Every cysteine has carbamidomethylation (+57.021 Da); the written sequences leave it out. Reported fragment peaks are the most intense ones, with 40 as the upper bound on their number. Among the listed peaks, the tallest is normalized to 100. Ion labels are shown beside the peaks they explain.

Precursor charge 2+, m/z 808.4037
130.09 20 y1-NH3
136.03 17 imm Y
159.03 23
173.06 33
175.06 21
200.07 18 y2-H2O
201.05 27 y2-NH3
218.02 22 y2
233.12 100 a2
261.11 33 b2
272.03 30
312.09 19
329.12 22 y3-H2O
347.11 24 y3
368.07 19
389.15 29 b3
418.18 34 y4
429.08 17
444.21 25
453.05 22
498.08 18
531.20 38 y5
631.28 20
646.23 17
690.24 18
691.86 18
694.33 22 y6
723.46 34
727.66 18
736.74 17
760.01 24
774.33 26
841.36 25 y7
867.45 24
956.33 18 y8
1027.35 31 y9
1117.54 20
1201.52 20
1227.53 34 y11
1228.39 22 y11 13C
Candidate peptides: {"FLQAEADFYLAEAK": "99%"}
PTMs: none | Formula: C76H110N16O23 | Mass error: -0.1 ppm | Intensity explained: 53% | Backbone bonds with an ion: 10 of 13 | From protein: Tetratricopeptide TPR_2 (Tery_3239, Q10ZH0) | Organism: Trichodesmium erythraeum | Neutral mass: 1614.793 Da | Order taken from the database: F1-L2, A4-E5, A13-K14

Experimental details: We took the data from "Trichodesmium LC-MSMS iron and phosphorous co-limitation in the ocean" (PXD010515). The sample was obtained from Trichodesmium erythraeum IMS101. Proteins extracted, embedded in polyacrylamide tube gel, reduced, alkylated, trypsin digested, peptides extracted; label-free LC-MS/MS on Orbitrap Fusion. Experimental condition: strain: IMS101. Peptides were generated by digestion with trypsin. Instrument | Orbitrap Fusion. Fragments were measured at unit resolution, so match them within 0.5 m/z.